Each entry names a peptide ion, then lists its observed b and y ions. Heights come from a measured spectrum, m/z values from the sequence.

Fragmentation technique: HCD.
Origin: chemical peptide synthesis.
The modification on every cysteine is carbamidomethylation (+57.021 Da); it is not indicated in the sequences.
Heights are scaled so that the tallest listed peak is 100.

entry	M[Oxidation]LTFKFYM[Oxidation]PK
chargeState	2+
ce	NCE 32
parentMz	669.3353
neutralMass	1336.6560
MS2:
147.113 : 13 "y1"
244.166 : 53 "y2"
261.127 : 37 "b2"
362.174 : 14 "b3"
391.201 : 11 "y3"
415.217 : 5 "y6 2+"
488.752 : 5 "y7 2+"
509.243 : 3 "b4"
539.276 : 16 "y8 2+"
547.756 : 1 "b8 2+"
554.264 : 11 "y4"
595.818 : 6 "y9 2+"
637.338 : 100 "b5"
701.333 : 25 "y5"
784.406 : 4 "b6"
829.428 : 21 "y6"
947.470 : 5 "b7"
976.496 : 20 "y7"
1077.544 : 26 "y8"
1094.505 : 6 "b8"
1190.628 : 2 "y9"

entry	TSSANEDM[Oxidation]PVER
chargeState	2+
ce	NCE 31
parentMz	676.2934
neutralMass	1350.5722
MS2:
175.119 : 29 "y1"
189.087 : 42 "b2"
304.162 : 15 "y2"
500.283 : 100 "y4"
503.219 : 16 "y8 2+"
647.318 : 41 "y5"
762.345 : 94 "y6"
891.388 : 57 "y7"
1005.431 : 76 "y8"
1076.468 : 40 "y9"
1163.500 : 47 "y10"

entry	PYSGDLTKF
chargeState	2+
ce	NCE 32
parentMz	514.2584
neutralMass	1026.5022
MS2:
166.086 : 37 "y1"
261.123 : 52 "b2"
294.181 : 58 "y2"
348.155 : 19 "b3"
395.229 : 27 "y3"
405.177 : 5 "b4"
431.719 : 3 "b8 2+"
508.313 : 13 "y4"
520.204 : 43 "b5"
623.340 : 4 "y5"
633.288 : 14 "b6"
680.361 : 16 "y6"
734.336 : 12 "b7"
767.393 : 100 "y7"
862.430 : 7 "b8"
930.457 : 74 "y8"

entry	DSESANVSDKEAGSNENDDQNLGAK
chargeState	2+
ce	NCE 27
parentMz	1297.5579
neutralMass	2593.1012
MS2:
147.113 : 5 "y1"
275.171 : 52 "y3"
388.255 : 19 "y4"
419.141 : 5 "b4"
490.178 : 7 "b5"
502.298 : 18 "y5"
604.221 : 17 "b6"
630.357 : 81 "y6"
703.289 : 61 "b7"
745.384 : 58 "y7"
790.321 : 12 "b8"
845.387 : 14 "y16 2+"
860.411 : 12 "y8"
905.348 : 17 "b9"
946.417 : 14 "y18 2+"
974.454 : 25 "y9"
995.951 : 14 "y19 2+"
1033.443 : 10 "b10"
1052.973 : 32 "y20 2+"
1088.491 : 19 "y21 2+"
1103.496 : 14 "y10"
1103.934 : 6 "b21 2+"
1132.007 : 43 "y22 2+"
1160.476 : 9 "b22 2+"
1162.486 : 45 "b11"
1188.987 : 11 "b23 2+"
1196.528 : 12 "y23 2+"
1217.539 : 13 "y11"
1224.505 : 14 "b24 2+"
1233.523 : 40 "b12"
1240.044 : 100 "y24 2+"
1290.544 : 17 "b13"
1304.571 : 16 "y12"
1361.593 : 45 "y13"
1377.576 : 6 "b14"
1432.630 : 44 "y14"
1491.619 : 8 "b15"
1561.672 : 29 "y15"
1620.662 : 12 "b16"
1689.767 : 35 "y16"
1734.705 : 8 "b17"
1804.794 : 10 "y17"
1849.732 : 20 "b18"
1891.826 : 23 "y18"
1964.759 : 25 "b19"
1990.895 : 5 "y19"